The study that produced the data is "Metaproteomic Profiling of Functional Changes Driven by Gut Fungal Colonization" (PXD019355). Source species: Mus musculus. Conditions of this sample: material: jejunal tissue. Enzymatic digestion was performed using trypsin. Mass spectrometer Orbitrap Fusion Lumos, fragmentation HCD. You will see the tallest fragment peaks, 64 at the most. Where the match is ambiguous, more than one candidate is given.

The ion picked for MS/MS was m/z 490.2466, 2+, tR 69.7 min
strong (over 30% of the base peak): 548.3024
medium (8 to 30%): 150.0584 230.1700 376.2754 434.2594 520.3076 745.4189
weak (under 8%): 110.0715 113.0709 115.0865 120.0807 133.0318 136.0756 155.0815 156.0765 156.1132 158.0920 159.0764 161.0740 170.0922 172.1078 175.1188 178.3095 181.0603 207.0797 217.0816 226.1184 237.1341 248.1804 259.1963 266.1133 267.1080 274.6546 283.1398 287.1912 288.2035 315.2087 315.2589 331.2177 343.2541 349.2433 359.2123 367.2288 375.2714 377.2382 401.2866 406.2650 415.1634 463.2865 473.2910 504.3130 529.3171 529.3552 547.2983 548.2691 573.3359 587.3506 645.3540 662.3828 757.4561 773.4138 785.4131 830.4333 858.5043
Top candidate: [+229.1629]-GFGGPQGM
Reliability: confident, 98%
Other possibilities: none in contention
Formula: C40[13C]4H67N10[15N]O12S
Precursor mass error: -1.0 ppm
Explained intensity: 67%
Backbone bonds with an ion: 6 of 7
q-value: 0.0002
Protein: Xanthine dehydrogenase/oxidase (Xdh, Q00519)
Location: 916-923
Neutral mass: 978.479 Da
Specificity: one end was not made by the enzyme
Ions assigned:
150.0584  y1
207.0797  y2
287.1912  b1
434.2594  b2
548.3024  b4
645.3540  b5
773.4138  b6
830.4333  b7
415.1634  y4-NH3
259.1963  a1
406.2650  a2
463.2865  a3
520.3076  a4
745.4189  a6
155.0815  internal GP
226.1184  internal PQ
283.1398  internal GPQ
120.0807  imm. F
230.1700  intact tag